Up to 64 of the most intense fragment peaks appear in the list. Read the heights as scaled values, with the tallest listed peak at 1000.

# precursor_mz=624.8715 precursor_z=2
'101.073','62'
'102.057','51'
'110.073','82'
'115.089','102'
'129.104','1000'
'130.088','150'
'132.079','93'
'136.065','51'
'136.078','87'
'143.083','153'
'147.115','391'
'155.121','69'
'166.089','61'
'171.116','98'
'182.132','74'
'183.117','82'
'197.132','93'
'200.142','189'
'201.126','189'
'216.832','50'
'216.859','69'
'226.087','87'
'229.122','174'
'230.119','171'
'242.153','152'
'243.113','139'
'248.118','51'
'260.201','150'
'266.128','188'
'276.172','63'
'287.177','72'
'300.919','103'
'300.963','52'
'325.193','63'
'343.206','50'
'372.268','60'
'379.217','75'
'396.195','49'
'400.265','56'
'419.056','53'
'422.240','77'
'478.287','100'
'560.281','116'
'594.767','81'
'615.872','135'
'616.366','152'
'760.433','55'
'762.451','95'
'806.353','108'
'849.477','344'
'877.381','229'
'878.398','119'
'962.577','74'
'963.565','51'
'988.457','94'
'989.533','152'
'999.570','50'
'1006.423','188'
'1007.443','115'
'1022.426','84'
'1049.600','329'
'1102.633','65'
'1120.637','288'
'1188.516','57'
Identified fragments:
y1 +K	147.115
y2 +I	260.201
y7	762.451
y8 +S	849.477
y9 +L	962.577
y10 +S	1049.600
y11 +A	1120.637
b2 +KA	200.142
b3 +S	287.177
b4 +L	400.265
b8	760.433
b10 +TQ	989.533
b11 +I	1102.633
y1-H2O	129.104
y1-NH3	130.088
b2-H2O	182.132
b2-NH3	183.117
b9-H2O++	422.240
a4	372.268
prec-H2O++	615.872
prec-NH3++	616.366
imm(Q)	101.073
Rank 1: KASLSTTATQIK
Confidence: 99%
Calculated monoisotopic mass: 1247.7085 Da
Error: +15.9 ppm
Matched intensity: 50%
Cleavages seen: 8 of 11
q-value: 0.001
Protein: Murein transglycosylase (CKN69_07065, A0A7Z8CYL9)
Position in protein: 66-77
Organism: Carnobacterium divergens
Precursor neutral mass: 1247.728 Da
Residues the ladder does not order: T6-A8, T9-Q10

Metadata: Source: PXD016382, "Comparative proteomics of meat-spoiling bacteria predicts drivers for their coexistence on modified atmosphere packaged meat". The sample: material: bacterial cells; medium: meat simulation medium; time: exponential growth phase. Digestion of the proteins employed trypsin. Recorded with HCD fragmentation (instrument: Q Exactive HF-X).